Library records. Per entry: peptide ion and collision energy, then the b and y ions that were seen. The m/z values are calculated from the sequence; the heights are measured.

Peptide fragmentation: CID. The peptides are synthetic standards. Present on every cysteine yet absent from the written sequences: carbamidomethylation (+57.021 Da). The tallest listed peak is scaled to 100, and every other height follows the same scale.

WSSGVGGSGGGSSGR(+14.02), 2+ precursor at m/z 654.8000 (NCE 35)
<peaks>
246.156 (2) [y2]
274.119 (4) [b2]
333.188 (2) [y3]
396.683 (1) [y10^2+]
418.172 (1) [b4]
420.220 (3) [y4]
446.218 (1) [y11^2+]
474.728 (2) [y12^2+]
477.242 (5) [y5]
517.241 (22) [b5]
518.244 (24) [y13^2+]
534.263 (9) [y6]
561.760 (5) [y14^2+]
574.262 (4) [b6]
591.284 (22) [y7]
631.283 (2) [b7]
678.317 (12) [y8]
718.315 (3) [b8]
735.338 (23) [y9]
775.337 (1) [b9]
792.359 (100) [y10]
891.428 (8) [y11]
948.449 (12) [y12]
1035.481 (16) [y13]
1122.513 (3) [y14]
</peaks>

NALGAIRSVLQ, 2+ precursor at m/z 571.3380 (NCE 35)
<peaks>
186.087 (5) [b2]
260.160 (36) [y2]
299.171 (29) [b3]
356.193 (6) [b4]
359.229 (2) [y3]
427.230 (18) [b5]
441.761 (7) [b9^2+]
446.261 (15) [y4]
478.798 (39) [y9^2+]
498.303 (13) [b10^2+]
514.317 (4) [y10^2+]
540.314 (20) [b6]
602.362 (37) [y5]
696.415 (22) [b7]
715.446 (44) [y6]
783.447 (7) [b8]
786.483 (16) [y7]
843.505 (100) [y8]
882.516 (76) [b9]
956.589 (22) [y9]
995.600 (78) [b10]
</peaks>

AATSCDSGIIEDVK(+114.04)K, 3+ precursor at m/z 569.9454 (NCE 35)
<peaks>
244.129 (8) [b3]
244.663 (4) [y3^2+]
302.177 (1) [y4^2+]
366.698 (10) [y5^2+]
389.251 (17) [y2]
423.240 (53) [y6^2+]
479.782 (23) [y7^2+]
488.319 (19) [y3]
491.192 (5) [b5]
508.293 (4) [y8^2+]
551.809 (28) [y9^2+]
603.346 (40) [y4]
606.219 (1) [b6]
609.322 (7) [y10^2+]
689.338 (26) [y11^2+]
732.389 (100) [y5]
750.272 (6) [b8]
781.362 (7) [b14^2+]
783.377 (97) [y13^2+]
818.896 (6) [y14^2+]
845.473 (81) [y6]
863.356 (8) [b9]
958.557 (13) [y7]
976.440 (3) [b10]
</peaks>